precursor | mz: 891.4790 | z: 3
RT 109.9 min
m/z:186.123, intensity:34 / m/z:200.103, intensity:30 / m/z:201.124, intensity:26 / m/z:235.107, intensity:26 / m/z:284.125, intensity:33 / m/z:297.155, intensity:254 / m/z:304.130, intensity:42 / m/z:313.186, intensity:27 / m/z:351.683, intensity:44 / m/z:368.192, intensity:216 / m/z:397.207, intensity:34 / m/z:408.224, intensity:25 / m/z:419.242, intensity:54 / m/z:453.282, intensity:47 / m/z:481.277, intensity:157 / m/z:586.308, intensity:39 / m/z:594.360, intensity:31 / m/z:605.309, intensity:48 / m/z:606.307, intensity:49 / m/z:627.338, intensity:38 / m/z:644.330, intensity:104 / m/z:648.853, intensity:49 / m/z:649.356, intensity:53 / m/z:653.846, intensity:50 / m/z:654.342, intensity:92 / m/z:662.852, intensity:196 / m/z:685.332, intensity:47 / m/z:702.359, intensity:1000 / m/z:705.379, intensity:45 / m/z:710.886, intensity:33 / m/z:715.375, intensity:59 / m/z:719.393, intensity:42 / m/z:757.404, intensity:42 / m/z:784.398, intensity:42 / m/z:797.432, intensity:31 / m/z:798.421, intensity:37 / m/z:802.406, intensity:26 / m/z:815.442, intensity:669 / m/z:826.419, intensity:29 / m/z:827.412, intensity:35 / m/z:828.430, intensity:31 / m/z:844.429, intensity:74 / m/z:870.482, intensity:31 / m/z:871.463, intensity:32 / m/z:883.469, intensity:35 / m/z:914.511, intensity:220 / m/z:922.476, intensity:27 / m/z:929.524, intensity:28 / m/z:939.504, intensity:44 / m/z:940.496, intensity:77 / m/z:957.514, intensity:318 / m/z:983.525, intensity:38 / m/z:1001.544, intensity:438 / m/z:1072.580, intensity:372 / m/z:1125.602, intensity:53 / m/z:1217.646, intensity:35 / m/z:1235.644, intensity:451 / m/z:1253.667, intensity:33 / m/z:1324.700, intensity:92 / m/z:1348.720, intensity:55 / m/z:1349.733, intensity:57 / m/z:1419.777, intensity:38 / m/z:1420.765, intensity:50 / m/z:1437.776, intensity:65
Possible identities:
  SKQNWSLLPAQAIYASVLPGELMR - very strong
PTMs: none
Monoisotopic mass: 2671.4156 Da
Mass error: -0.2 ppm
Matched intensity: 86%
Stretches of unproven order: S1-L7, P9-A10, G20-E21, L22-R24
Annotation: 200.103 is int. AQ, 201.124 is int. SL, 235.107 is int. YA, 284.125 is int. PGE, 297.155 is int. PAQ, 313.186 is int. QAI, 351.683 is y6++, 368.192 is int. PAQA, 397.207 is int. LPGE, 408.224 is y7++, 419.242 is y3, 481.277 is int. PAQAI, 605.309 is y5, 627.338 is b11++, 653.846 is b12-H2O++, 654.342 is b12-NH3++, 662.852 is b12++, 685.332 is y6-NH3, 702.359 is y6, 710.886 is b13-NH3++, 719.393 is b13++, 797.432 is y7-H2O, 798.421 is y7-NH3, 815.442 is y7, 826.419 is b7-H2O, 844.429 is b7, 914.511 is y8, 929.524 is a8, 939.504 is b8-H2O, 940.496 is b8-NH3, 957.514 is b8, 983.525 is y9-H2O, 1001.544 is y9, 1072.580 is y10, 1125.602 is b10, 1235.644 is y11, 1253.667 is b11, 1324.700 is b12, 1348.720 is y12, 1349.733 is y12 M+1, 1420.765 is b13-NH3, 1437.776 is b13

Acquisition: Sample source (organism): Homo sapiens. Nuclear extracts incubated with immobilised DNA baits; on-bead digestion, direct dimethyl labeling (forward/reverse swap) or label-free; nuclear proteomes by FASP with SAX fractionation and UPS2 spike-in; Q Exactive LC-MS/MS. Experimental condition: method: label-free. Proteolysis was carried out with trypsin. Fragmentation by HCD.